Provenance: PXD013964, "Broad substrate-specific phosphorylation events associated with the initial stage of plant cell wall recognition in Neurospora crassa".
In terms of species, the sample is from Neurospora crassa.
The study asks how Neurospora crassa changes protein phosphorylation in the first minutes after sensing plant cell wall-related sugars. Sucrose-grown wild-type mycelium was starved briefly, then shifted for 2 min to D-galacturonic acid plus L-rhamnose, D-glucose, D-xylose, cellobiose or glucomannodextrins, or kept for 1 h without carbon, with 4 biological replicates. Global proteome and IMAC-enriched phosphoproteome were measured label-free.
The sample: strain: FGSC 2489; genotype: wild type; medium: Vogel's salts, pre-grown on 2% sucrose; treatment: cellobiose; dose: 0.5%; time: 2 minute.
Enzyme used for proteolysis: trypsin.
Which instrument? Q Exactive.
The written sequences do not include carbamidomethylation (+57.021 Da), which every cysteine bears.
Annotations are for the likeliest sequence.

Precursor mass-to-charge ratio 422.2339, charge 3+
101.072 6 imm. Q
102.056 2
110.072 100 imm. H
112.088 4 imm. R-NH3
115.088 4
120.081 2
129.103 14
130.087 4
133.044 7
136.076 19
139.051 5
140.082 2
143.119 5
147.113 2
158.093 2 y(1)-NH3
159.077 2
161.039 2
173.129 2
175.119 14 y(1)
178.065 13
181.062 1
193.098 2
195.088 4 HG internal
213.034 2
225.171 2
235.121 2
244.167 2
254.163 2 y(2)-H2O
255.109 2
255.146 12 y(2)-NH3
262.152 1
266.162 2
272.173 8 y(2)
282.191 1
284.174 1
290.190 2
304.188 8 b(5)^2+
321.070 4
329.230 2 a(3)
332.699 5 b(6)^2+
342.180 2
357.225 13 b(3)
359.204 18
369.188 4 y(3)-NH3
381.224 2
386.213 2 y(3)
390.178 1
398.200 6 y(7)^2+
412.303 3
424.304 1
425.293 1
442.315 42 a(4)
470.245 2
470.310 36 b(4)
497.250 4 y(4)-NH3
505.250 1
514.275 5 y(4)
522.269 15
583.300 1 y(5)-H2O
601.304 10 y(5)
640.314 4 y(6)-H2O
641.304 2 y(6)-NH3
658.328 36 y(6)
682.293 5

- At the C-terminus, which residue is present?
  Residue: arginine (R).

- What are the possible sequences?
  RISIHGSQNPR
Match confidence: firm

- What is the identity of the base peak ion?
  The m/z 110.072 peak is imm. H, meaning the immonium ion of histidine.